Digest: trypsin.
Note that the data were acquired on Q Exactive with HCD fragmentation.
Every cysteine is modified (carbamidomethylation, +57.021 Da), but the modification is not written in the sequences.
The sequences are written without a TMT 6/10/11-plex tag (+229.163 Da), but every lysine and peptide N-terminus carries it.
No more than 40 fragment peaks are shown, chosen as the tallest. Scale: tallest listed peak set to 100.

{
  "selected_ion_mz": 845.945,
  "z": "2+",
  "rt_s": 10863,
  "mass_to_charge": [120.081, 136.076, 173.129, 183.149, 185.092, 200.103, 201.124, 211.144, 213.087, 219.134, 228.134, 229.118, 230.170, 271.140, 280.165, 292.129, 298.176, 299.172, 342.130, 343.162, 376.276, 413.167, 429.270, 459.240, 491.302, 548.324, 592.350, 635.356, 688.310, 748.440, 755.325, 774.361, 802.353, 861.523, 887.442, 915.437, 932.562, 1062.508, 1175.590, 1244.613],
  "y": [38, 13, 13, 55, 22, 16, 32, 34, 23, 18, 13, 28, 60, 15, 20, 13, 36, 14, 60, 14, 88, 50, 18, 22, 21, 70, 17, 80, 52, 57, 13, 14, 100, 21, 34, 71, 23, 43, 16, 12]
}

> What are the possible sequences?
NDNDNIFLSPLSI
Match confidence: 0.99
Lower-ranked matches: none

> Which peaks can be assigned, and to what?
immonium F = 120.08, y2-H2O+ = 201.12, y2+ = 219.13, cleaved tag = 230.17, internal-LSP-H2O = 280.17, internal-LSP = 298.18, internal-DNI = 343.16, y4+ = 429.27, b2+ = 459.24, b4+ = 688.31, a5+ = 774.36, b5+ = 802.35, a6+ = 887.44, b6+ = 915.44, b7+ = 1062.51, b8+ = 1175.59, b9-H2O+ = 1244.61

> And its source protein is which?
Antithrombin-III (SERPINC1, P01008), residues 103 to 115.

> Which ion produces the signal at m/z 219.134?
m/z 219.134 is assigned as y2+, that is, the last 2 residues (SI), charge 1+.

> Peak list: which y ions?
y2 and y4.

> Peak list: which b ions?
b2, b4, b5, b6, b7 and b8.